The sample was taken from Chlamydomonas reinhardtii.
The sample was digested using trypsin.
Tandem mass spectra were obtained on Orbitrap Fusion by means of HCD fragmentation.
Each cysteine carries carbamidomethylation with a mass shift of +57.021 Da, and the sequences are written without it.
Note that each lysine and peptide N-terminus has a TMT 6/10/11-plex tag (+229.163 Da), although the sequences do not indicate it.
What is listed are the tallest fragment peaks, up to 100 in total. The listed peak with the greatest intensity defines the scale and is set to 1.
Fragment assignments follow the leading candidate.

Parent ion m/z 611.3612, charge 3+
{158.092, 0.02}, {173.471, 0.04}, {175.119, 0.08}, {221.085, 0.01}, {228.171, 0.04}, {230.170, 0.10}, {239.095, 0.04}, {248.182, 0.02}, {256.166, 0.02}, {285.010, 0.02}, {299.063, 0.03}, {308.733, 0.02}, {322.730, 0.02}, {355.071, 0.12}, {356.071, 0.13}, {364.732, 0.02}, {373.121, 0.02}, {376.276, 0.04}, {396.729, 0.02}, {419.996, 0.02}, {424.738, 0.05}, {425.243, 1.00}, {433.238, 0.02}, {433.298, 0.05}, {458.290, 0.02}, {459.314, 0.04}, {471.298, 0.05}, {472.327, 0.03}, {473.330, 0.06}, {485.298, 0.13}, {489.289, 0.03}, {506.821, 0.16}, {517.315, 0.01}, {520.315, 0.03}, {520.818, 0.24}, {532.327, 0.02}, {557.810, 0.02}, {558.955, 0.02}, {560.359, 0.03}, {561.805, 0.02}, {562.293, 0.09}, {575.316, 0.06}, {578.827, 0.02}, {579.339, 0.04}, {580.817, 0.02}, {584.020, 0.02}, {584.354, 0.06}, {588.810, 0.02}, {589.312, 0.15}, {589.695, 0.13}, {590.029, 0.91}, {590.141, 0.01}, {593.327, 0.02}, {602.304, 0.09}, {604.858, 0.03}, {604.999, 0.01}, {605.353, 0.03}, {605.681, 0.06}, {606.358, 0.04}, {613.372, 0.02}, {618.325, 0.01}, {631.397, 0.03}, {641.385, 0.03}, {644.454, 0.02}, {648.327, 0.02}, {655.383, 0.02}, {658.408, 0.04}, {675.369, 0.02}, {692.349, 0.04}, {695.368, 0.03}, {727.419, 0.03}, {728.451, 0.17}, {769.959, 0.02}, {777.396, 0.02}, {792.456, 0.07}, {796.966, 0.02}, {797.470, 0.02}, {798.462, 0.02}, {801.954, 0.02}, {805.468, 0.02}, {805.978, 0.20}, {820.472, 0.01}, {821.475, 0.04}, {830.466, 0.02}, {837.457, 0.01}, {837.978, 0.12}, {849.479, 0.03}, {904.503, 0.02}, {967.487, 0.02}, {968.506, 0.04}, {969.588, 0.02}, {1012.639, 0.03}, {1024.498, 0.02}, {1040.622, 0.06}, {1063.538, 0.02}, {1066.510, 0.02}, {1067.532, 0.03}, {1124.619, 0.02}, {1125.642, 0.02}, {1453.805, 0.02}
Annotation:
* 376.276 = y(1) +K
* 792.456 = y(5)
* 396.729 = y(5)++
* 644.454 = b(2) +GK
* 322.730 = b(2)++
* 969.588 = b(5) +PNN
* 485.298 = b(5)++
* 1040.622 = b(6) +A
* 520.818 = b(6)++
* 604.858 = b(8)++ +PA
* 655.383 = b(9)++ +T
* 459.314 = y(2)-CH4SO
* 560.359 = y(3)-CH4SO
* 606.358 = y(3)-H2O
* 631.397 = y(4)-CH4SO
* 728.451 = y(5)-CH4SO
* 364.732 = y(5)-CH4SO++
* 1012.639 = a(6)
* 590.029 = prec-CH4SO+++
* 605.353 = prec-H2O+++
* 605.681 = prec-NH3+++
* 230.170 = cleaved tag
Possible identities: {"GKPNNAPATM[Oxidation]K": "90%"}
PTMs: oxidation on M10; Chemical formula: C71[13C]12H141N18[15N]3O22S; Error: +1.3 ppm; Backbone bonds with an ion: 6 of 10; Measured neutral mass: 1831.062 Da